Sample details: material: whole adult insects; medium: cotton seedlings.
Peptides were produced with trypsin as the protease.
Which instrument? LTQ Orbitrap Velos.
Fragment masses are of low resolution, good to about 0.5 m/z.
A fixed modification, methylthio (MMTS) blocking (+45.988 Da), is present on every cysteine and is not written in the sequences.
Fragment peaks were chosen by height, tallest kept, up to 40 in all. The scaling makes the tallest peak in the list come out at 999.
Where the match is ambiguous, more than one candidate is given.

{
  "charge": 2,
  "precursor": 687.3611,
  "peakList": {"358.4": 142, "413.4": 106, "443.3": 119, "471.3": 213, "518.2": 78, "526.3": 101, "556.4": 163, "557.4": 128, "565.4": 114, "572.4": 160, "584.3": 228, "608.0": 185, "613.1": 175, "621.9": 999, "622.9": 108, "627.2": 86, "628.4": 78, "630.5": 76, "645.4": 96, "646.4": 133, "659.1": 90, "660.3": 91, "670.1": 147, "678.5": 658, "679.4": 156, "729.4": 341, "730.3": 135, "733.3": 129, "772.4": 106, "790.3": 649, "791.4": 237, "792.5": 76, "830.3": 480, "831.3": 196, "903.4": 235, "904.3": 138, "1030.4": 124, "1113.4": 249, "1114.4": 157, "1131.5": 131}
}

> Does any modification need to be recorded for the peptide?
Modifications to report: none.

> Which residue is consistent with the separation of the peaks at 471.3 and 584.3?
The two peaks differ by 113.0; this matches leucine or isoleucine (L/I), residue mass 113.1.

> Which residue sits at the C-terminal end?
L/I, that is, leucine or isoleucine.

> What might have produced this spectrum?
LEDIIGSQKEEL
Estimated confidence: 99%

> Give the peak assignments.
443.3 a4 or y8-18^2 | 471.3 b4 | 518.2 y4 | 556.4 a5 | 584.3 b5 | 621.9 b11^2 or y11-18^2 | 646.4 y5 | 678.5 precursor-18^2 | 733.3 y6 | 772.4 y7-18 | 790.3 y7 | 791.4 y7 13C | 903.4 y8 | 904.3 y8 13C | 1113.4 b10 | 1114.4 b10 13C | 1131.5 y10